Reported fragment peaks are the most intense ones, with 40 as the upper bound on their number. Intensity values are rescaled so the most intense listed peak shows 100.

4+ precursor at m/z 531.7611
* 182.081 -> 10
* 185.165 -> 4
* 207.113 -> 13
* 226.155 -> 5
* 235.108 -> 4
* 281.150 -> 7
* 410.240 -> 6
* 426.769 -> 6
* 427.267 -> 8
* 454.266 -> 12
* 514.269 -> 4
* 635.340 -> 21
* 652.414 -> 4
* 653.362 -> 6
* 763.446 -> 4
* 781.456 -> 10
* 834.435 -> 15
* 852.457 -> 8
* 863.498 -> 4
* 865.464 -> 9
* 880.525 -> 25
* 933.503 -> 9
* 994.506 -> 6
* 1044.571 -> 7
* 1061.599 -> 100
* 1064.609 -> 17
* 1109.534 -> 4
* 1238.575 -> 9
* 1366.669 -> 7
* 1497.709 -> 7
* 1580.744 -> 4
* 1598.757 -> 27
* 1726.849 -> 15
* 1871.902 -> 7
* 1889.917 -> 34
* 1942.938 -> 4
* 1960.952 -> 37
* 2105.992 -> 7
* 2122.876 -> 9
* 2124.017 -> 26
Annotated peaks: [(865.464, "y6"), (994.506, "y7"), (1109.534, "y8"), (1238.575, "y9"), (1366.669, "y10"), (1497.709, "y11"), (1598.757, "y12"), (1726.849, "y13"), (1889.917, "y14"), (1960.952, "y15"), (235.108, "b2"), (1580.744, "y12-H2O"), (1871.902, "y14-H2O"), (1942.938, "y15-H2O"), (207.113, "a2"), (2124.017, "prec")]
Rank 1: YAYKTMKEDEKRYNER
Match confidence: near certain
Modified residues: none
Chemical formula: C92H142N26O30S
Bonds covered: 10 of 15
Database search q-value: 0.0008
Source protein: Apoptosis-inducing factor 1, mitochondrial (AIFM1, O95831)
Position in protein: 83-98
Likely interfering peptide: KVAQPKEVY (2+), giving y1 182.081, y2 281.150, b4 427.267, y5 635.340, b6 652.414, b7 781.456, y7 834.435, b8 880.525, y8 933.503

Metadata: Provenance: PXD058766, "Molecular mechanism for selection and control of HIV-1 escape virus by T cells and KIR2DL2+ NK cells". The study covers Homo sapiens and Human immunodeficiency virus 1. Experimental condition: strain: CD4.221-C*12:02; material: B lymphoblastoid cells; treatment: HIV-1 NL4-3 PolV472A infection; genotype: virus Pol V472A mutant; time: 3 days post infection; extract: HLA class I peptides (W6/32 immunoprecipitation); fraction: odd fraction pool. Sample preparation did not include digestion with a protease. Tandem mass spectra were obtained on Q Exactive HF.